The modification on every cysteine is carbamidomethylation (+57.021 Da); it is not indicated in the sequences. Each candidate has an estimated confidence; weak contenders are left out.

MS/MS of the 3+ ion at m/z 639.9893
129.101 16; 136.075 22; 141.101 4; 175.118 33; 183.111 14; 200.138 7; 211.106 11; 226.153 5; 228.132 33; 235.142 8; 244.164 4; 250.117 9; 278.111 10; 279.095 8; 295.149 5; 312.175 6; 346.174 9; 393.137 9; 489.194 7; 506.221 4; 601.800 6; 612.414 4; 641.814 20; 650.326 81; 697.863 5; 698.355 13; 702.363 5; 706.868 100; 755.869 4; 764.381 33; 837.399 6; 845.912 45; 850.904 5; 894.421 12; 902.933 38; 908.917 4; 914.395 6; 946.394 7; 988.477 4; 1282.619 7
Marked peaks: 136.075 is imm(Y), 175.118 is y1, 200.138 is a2, 211.106 is b2-NH3, 228.132 is b2, 250.117 is int. NY-CO, 278.111 is int. NY, 279.095 is int. YD, 295.149 is y2-NH3, 312.175 is y2, 393.137 is int. NYD, 489.194 is b4-NH3, 506.221 is b4, 601.800 is y9^2, 641.814 is y10-NH3^2, 650.326 is y10^2, 697.863 is y11-H2O^2, 702.363 is y5, 706.868 is y11^2, 755.869 is y12-NH3^2, 764.381 is y12^2, 837.399 is y13-NH3^2, 845.912 is y13^2, 894.421 is y14-NH3^2, 902.933 is y14^2, 1282.619 is y10-NH3
Call: INYDLPTNRENYIHR (0.99)
Modifications: none; Elemental formula: C84H128N26O26; Monoisotopic mass: 1916.9493 Da; Error: -1.7 ppm; Backbone bonds with an ion: 9 of 14; Precursor neutral mass: 1916.946 Da; Residues the ladder does not order: T7-E10, N11-I13

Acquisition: Organism of origin: Homo sapiens. Sample details: clinical group: histologically normal; time: fetal; material: liver; extract: basic reversed-phase peptide fractionation; method: basic reversed-phase fractionation, LTQ Orbitrap Elite; fraction: 03. Fragmentation technique: HCD.